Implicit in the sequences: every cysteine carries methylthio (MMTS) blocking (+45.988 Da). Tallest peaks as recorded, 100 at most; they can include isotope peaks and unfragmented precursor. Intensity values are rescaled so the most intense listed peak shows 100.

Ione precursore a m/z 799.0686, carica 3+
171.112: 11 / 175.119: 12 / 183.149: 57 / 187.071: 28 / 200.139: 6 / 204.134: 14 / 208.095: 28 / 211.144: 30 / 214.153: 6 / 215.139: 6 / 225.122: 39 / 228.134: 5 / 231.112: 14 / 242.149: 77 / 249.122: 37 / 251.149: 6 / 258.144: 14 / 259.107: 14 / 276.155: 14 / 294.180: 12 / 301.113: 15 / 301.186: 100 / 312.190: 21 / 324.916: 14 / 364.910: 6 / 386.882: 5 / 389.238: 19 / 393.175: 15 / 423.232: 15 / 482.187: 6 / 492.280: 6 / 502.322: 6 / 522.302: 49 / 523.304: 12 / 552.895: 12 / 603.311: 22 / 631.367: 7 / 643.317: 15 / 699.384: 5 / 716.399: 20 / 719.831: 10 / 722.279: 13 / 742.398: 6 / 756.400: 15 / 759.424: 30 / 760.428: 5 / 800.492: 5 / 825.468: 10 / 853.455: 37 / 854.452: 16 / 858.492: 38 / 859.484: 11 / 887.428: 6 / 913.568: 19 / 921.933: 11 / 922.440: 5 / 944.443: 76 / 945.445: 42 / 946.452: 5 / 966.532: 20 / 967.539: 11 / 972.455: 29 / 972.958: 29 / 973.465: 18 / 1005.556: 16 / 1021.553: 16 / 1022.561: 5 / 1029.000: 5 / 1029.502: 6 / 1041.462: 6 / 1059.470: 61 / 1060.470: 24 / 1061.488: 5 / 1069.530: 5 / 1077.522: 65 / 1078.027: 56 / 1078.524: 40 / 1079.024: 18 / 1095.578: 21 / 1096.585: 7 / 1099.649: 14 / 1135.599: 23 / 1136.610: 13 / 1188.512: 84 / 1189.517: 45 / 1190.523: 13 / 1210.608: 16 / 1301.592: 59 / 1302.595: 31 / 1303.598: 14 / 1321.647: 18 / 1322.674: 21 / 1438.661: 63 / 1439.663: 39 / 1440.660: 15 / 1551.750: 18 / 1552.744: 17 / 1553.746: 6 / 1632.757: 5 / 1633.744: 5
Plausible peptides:
  IQPITYQLHIEN[+0.9840]GSYDVFTR 0.99
Chemical formula: C109H163N27O34
Monoisotopic mass: 2394.1856 Da
Explained intensity: 64%
Cleavages seen: 15 of 19
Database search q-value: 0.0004
Protein: Transcriptional regulatory protein SIN3 (SIN3, P22579)
Organism: Saccharomyces cerevisiae
Measured neutral mass: 2394.184 Da
Residues the ladder does not order: I1-Q2, S14-D16, F18-T19
Ions assigned:
- y10, 1188.512
- b2, 242.149
- y8, 944.443
- y18^2, 1077.522
- y12, 1438.661
- y9, 1059.470
- y11, 1301.592
- int. PI-28, 183.149
- y18^2 M+1, 1078.027
- y4, 522.302
- y10 M+1, 1189.517
- y8 M+1, 945.445
- y18^2 M+2, 1078.524
- y12 M+1, 1439.663
- b2-17, 225.122
- int. FT, 249.122
- y11 M+1, 1302.595
- int. PI, 211.144
- y16^2, 972.455
- y16^2 M+1, 972.958
- y9 M+1, 1060.470
- int. PITYQ, 603.311
- int. PIT, 312.190
- b6, 716.399
- y18^2 M+3, 1079.024
- y13, 1551.750
- y16^2 M+2, 973.465
- y13 M+1, 1552.744
- y3, 423.232
- int. TYQ, 393.175
- y12 M+2, 1440.660
- int. FT-18, 231.112
- y11 M+2, 1303.598
- y10 M+2, 1190.523
- int. PIT-18, 294.180
- y1, 175.119
- y4 M+1, 523.304
- y15^2, 921.933
- y12^2, 719.831
- y9-18, 1041.462
- a2, 214.153
- y7, 887.428
- y17^2 M+1, 1029.502
- int. IT, 215.139
- y13 M+2, 1553.746
- int. LH, 251.149
- y15^2 M+1, 922.440
- y8 M+2, 946.452
- y17^2, 1029.000

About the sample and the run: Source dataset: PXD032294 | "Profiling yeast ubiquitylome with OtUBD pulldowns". The material is from Saccharomyces cerevisiae. Sample details: material: whole cell lysate, affinity pulldown eluate; medium: YPD; time: mid-exponential phase. Cleavage enzyme: trypsin. MS used: Q Exactive.